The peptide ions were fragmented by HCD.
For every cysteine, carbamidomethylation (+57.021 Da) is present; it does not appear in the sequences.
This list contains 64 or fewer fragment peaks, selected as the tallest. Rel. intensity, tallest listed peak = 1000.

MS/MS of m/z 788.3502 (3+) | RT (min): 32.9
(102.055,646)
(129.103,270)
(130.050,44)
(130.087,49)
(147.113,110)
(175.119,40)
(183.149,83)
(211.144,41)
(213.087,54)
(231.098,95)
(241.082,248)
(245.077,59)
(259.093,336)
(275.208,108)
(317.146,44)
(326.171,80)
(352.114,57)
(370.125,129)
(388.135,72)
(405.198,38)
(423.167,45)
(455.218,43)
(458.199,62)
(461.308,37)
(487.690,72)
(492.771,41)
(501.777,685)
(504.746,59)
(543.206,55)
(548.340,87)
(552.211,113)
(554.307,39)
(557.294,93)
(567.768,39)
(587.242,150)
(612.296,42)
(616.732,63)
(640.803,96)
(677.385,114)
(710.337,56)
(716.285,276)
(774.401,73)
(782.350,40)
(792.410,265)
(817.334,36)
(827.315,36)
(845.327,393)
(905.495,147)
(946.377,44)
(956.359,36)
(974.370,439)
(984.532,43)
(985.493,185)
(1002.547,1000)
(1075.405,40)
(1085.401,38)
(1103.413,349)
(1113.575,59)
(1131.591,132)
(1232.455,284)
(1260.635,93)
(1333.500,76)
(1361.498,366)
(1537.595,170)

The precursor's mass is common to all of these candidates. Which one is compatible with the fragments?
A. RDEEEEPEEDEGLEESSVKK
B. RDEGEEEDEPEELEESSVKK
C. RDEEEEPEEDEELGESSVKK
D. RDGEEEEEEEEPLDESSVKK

Answer D: RDGEEEEEEEEPLDESSVKK.

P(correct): 0.99
Fragment ions: 1002.547 (y9); 501.777 (y9++); 102.055 (Imm-E); 974.370 (b8); 845.327 (b7); 1361.498 (b11); 1103.413 (b9); 259.093 (EE internal); 1232.455 (b10); 716.285 (b6); 129.103 (y1-H2O); 792.410 (y7); 241.082 (EE-H2O internal); 587.242 (b5); 905.495 (y8); 1131.591 (y10); 370.125 (EEE-H2O internal); 677.385 (y6); 552.211 (b9++); 147.113 (y1); 275.208 (y2); 231.098 (EE-CO internal); 1260.635 (y11); 557.294 (y10-H2O++); 548.340 (y5); 183.149 (PL-CO internal); 326.171 (PLD internal); 1333.500 (a11); 774.401 (y7-H2O); 487.690 (b8++); 388.135 (EEE internal); 616.732 (b10++); 458.199 (b4); 245.077 (DE internal); 1113.575 (y10-H2O); 543.206 (b9-H2O++); 130.087 (y1-NH3); 423.167 (b7++); 946.377 (a8); 984.532 (y9-H2O); 455.218 (EPLD internal); 211.144 (PL internal); 492.771 (y9-H2O++); 782.350 (parent-H2O+++); 1085.401 (b9-H2O); 461.308 (y4); 827.315 (b7-H2O); 956.359 (b8-H2O); 817.334 (a7)